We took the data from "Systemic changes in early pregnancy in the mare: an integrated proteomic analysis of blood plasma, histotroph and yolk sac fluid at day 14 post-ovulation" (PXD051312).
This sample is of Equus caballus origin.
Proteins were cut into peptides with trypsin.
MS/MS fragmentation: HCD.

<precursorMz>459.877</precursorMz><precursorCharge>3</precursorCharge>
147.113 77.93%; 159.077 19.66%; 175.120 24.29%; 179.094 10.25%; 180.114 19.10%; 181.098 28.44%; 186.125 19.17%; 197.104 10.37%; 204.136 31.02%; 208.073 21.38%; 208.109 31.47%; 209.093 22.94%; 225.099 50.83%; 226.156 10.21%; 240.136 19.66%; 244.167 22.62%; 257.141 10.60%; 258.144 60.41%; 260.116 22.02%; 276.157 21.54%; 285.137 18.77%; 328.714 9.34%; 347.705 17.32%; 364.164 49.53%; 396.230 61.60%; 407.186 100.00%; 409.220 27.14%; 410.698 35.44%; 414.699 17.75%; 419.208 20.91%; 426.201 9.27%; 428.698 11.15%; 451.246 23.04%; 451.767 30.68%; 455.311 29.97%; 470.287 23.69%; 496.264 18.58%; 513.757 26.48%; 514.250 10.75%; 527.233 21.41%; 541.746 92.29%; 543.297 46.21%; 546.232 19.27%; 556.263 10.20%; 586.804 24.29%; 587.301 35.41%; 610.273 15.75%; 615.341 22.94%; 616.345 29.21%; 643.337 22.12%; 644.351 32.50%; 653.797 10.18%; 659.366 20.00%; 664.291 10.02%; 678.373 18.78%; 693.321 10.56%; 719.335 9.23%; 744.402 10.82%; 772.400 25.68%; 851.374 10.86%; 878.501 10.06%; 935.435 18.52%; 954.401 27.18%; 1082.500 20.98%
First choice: ASHFDRHYC[Carbamidomethyl]GK 0.99
Modifications: carbamidomethylation on C9 | Chemical formula: C59H84N20O17S | Theoretical neutral mass: 1376.6044 Da | Intensity explained: 34% | Peptide ends: one end was not made by the enzyme | Order taken from the database: F4-D5
Peak assignments: {"147.11": "y1", "204.14": "y2", "364.16": "y3", "527.23": "y4", "664.29": "y5", "410.70": "y6(2+)", "1082.50": "y8", "541.75": "y8(2+)", "610.27": "y9(2+)", "407.19": "y9(3+)", "653.80": "y10(2+)", "159.08": "b2", "851.37": "b7", "426.20": "b7(2+)", "186.13": "y2-H2O", "419.21": "int(FDR)", "556.26": "int(HFDR)"}